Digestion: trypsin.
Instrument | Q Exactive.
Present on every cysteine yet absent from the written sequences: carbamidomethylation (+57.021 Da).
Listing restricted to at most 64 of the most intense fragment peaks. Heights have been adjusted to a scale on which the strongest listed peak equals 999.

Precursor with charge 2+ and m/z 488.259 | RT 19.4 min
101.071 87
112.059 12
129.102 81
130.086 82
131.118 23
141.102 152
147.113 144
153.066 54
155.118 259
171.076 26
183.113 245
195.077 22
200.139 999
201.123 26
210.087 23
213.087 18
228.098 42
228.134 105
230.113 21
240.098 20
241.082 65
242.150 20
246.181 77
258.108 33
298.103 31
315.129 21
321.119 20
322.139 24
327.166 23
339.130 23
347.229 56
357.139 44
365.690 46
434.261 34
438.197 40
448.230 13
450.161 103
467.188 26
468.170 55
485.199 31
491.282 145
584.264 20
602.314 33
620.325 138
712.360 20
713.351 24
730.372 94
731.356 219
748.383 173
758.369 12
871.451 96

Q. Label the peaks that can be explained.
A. 147.113 -> y(1) +K | 246.181 -> y(2) +V | 347.229 -> y(3) +T | 434.261 -> y(4) +S | 491.282 -> y(5) +G | 620.325 -> y(6) +E | 748.383 -> y(7) +Q | 228.134 -> b(2) +NI | 129.102 -> y(1)-H2O | 130.086 -> y(1)-NH3 | 602.314 -> y(6)-H2O | 730.372 -> y(7)-H2O | 731.356 -> y(7)-NH3 | 365.690 -> y(7)-H2O++ | 200.139 -> a(2) | 183.113 -> TV-H2O internal | 201.123 -> TV internal | 230.113 -> QE-CO internal | 240.098 -> QE-H2O internal | 242.150 -> IQ internal | 258.108 -> QE internal | 315.129 -> QEG internal | 101.071 -> Q immonium

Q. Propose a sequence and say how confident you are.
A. NIQEGSTVK
Chance of being right: 99%